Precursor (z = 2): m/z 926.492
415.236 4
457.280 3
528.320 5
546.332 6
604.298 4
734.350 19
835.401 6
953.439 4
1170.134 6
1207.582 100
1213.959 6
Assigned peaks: 734.35 = y6, 835.40 = y7 +T, 1207.58 = y11, 604.30 = y11++, 546.33 = b5, 457.28 = b4-H2O, 528.32 = b5-H2O, 415.24 = internal FAVP
Possible identities:
#1 TILFAVPGAFTPTC(+71.04)SQK [35%]
#2 something else [65%]

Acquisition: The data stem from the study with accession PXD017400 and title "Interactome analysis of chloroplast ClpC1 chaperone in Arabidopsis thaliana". The biological source of the sample is Arabidopsis thaliana. The sample: material: rosette leaf, StrepTactin affinity eluate. Enzymatic digestion was performed using trypsin. Data were collected on Q Exactive.